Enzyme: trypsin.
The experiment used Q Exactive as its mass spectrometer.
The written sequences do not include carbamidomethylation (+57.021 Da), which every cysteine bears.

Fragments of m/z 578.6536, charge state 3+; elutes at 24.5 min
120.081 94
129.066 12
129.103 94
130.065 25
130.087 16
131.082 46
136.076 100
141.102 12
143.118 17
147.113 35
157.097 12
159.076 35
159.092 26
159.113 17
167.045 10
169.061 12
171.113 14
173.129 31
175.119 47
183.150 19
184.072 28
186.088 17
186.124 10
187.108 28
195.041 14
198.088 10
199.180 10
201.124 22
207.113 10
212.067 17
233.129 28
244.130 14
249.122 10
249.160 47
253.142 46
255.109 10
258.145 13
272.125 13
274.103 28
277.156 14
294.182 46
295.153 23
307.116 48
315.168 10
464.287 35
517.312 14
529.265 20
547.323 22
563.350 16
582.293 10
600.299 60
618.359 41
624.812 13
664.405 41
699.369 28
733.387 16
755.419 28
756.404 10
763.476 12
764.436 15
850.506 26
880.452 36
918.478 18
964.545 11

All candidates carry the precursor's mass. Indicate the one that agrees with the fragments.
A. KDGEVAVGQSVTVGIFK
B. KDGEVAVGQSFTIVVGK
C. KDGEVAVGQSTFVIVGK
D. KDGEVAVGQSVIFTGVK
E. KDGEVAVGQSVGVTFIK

Answer: A
Matched b and y ions stand at 10 for A, 7 for B, 7 for C, 8 for D and 8 for E.

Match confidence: confident
Matched peaks: [(120.08, "Imm-F"), (129.10, "y1-H2O"), (130.09, "y1-NH3"), (147.11, "y1"), (244.13, "b2"), (258.15, "int(TVG)"), (277.16, "y2-NH3"), (294.18, "y2"), (315.17, "int(QSV)"), (464.29, "y4"), (529.27, "b5"), (582.29, "b6-H2O"), (600.30, "b6"), (664.41, "y6"), (699.37, "b7"), (763.48, "y7"), (850.51, "y8")]
Probably co-isolated: NNPYSGWYHAATTVR, 3+, precursor 579.61. Ions: y1 175.12, y5 547.32, y6 618.36, y7 755.42, y8 918.48